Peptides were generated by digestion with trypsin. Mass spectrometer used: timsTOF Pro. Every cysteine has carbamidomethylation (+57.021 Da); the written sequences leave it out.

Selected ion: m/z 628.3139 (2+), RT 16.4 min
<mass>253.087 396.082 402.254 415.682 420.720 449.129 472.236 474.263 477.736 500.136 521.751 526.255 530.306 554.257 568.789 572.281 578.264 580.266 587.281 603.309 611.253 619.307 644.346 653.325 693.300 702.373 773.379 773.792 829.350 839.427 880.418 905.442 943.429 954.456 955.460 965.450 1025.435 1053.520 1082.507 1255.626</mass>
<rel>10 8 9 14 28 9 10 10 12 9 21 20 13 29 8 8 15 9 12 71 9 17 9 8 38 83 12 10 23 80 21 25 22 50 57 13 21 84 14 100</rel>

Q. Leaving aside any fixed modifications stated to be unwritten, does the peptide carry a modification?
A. No modification to report.

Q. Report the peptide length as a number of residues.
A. Number of residues: 11.

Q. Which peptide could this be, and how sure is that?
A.
1. TTVDHVEVAER [99%]

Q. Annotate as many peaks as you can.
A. {"474.26": "y4", "603.31": "y5", "702.37": "y6", "839.43": "y7", "954.46": "y8", "477.74": "y8++", "1053.52": "y9", "554.26": "b5", "653.33": "b6", "568.79": "y10-H2O++", "526.26": "a5", "619.31": "precursor-H2O++", "1255.63": "precursor", "955.46": "y8 isotope"}

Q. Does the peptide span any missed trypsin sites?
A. No.

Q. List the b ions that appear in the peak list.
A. b5 and b6.

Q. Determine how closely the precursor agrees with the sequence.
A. Error -5.7 ppm vs. calculated m/z 628.3175.